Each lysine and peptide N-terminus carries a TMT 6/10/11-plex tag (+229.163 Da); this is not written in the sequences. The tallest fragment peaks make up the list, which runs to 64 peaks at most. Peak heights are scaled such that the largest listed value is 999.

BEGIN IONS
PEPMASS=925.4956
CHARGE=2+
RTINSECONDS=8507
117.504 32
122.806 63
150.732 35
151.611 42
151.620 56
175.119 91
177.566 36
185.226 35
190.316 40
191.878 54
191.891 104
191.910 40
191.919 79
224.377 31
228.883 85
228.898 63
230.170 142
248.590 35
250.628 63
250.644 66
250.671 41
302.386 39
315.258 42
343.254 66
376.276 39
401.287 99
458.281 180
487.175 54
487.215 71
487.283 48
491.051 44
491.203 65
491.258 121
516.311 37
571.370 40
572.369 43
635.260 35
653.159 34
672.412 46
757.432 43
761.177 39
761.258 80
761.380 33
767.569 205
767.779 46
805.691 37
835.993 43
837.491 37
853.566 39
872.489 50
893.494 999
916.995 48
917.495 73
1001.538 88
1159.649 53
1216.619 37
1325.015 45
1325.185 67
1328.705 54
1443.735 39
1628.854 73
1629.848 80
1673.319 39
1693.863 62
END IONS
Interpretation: IDLTEAESVM[+15.9949]DLIR
ID confidence: almost certain, 99%
Formula: C76[13C]4H137N18[15N]O28S; Error: +3.3 ppm; Matched intensity: 42%; Bond coverage: 9 of 13; Residues the ladder does not order: E5-A6, S8-M10
Peak assignments:
893.494 → p-CH4SO²⁺
458.281 → b2
230.170 → cleaved tag
401.287 → y3
175.119 → y1
1001.538 → b7
343.254 → b1
1328.705 → y12-CH4SO
872.489 → b6
672.412 → b4
315.258 → a1
571.370 → b3
1443.735 → y13-CH4SO
516.311 → y4

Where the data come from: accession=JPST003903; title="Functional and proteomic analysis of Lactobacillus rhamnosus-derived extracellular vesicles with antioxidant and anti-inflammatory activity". The specimen is from Lacticaseibacillus rhamnosus. The enzyme used for digestion was trypsin. Ion dissociation was performed by HCD.